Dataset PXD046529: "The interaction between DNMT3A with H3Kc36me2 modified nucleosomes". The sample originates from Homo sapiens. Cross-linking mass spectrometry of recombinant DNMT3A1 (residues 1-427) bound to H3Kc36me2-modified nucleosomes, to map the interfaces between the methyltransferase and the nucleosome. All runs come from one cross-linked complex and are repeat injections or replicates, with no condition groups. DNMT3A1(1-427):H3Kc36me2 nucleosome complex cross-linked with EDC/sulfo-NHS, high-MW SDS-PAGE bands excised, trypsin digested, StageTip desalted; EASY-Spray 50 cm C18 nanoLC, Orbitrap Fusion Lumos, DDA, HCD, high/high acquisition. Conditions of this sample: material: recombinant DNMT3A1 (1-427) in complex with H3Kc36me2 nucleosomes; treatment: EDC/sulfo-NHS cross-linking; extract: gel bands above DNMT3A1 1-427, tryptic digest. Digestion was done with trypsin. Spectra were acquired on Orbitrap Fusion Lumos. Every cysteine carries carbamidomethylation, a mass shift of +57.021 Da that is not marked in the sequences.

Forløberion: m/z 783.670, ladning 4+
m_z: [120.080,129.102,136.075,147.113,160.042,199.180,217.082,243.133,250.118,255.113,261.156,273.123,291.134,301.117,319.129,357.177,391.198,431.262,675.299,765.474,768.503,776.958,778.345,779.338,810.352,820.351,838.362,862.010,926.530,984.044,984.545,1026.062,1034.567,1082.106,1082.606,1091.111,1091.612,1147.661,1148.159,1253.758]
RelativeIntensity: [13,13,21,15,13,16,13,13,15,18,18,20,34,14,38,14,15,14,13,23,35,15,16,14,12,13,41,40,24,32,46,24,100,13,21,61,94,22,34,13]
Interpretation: [Acetyl]-EFLENYLLTDEGLEAVNKDKPLGAVALK (40%)
Assignments:
immonium F 120.080
y1-H2O+ 129.102
immonium Y 136.075
y1+ 147.113
internal TD 217.082
internal LE 243.133
a2+ 291.134
b2-H2O+ 301.117
b2+ 319.129
internal LEN 357.177
internal NYL 391.198
b5+ 675.299
y8+ 768.503
y15++ 776.958
b6-H2O+ 820.351
b6+ 838.362
y17++ 862.010
y18++ 926.530
y19++ 984.044
y19++ 13C 984.545
y20-NH3++ 1026.062
y20++ 1034.567
y21-H2O++ 1082.106
y21-NH3++ 1082.606
y21++ 1091.111
y21++ 13C 1091.612
y22++ 1147.661
y22++ 13C 1148.159
y12+ 1253.758